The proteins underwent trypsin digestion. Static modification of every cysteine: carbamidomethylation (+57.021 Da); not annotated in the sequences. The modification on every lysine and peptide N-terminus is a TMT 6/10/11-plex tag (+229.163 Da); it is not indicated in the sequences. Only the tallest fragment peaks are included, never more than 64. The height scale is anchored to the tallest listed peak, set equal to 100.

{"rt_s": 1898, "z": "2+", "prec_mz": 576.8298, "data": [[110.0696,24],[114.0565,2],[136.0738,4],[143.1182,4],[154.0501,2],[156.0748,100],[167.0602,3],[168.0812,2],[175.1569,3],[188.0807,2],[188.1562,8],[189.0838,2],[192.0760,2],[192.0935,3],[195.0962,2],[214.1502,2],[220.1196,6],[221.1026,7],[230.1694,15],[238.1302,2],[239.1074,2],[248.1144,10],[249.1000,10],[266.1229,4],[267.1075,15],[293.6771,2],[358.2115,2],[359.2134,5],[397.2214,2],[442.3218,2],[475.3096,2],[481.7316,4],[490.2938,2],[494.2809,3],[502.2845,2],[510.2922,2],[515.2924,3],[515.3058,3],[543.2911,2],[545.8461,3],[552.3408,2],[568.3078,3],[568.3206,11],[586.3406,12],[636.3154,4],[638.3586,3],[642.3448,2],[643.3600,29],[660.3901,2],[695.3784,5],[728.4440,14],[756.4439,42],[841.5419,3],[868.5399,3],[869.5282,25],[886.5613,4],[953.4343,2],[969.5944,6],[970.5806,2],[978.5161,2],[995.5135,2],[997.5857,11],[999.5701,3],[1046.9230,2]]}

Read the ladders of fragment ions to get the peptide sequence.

A precursor at m/z 576.8298 with charge 2+ means a neutral mass of 1151.645 Da.

The y series is read from the C-terminus and starts from water plus a proton (19.018):
y1 156.0748: +137.0570 = H
y3 397.2214: +241.1466 = possibly L/I + Q (order not shown)
y? 638.3586: +241.1372 = possibly L/I + Q (order not shown)
y? 695.3784: +57.0198 = G
Subtracting the last y ion from MH+: 457.27 = possibly D + L/I, or E + V, or M + P, after taking off the terminal +229.16 (order not shown)

Reading the b ions from the N-terminus, with a proton (1.007) as the start:
b1 359.2134: +358.2061 = E with the terminal +229.16
b? 515.3058: +156.0924 = possibly R, or G + V (order not shown)
b? 586.3406: +71.0348 = A
b? 643.3600: +57.0194 = G
b? 756.4439: +113.0839 = L/I
b? 869.5282: +113.0843 = L/I
b? 997.5857: +128.0575 = Q
Step from the final b ion to the whole peptide (MH+ - H2O): 137.06 = H

Between the cleavages of b 359.2134 and y 695.3784, by the precursor mass: 99.07 = V

It matches EVGAGLLQH, which is 1151.650 Da by calculation. Caveat: nothing in these steps tells L from I.

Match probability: 0.99
Assignments:
- 156.0748: y1
- 397.2214: y3
- 638.3586: y6
- 695.3784: y7
- 359.2134: b1
- 515.3058: b3
- 586.3406: b4
- 643.3600: b5
- 756.4439: b6
- 869.5282: b7
- 997.5857: b8
- 266.1229: y2-H2O
- 267.1075: y2-NH3
- 728.4440: a6
- 969.5944: a8
- 568.3206: p-NH3^2+
- 110.0696: H immonium
- 230.1694: intact tag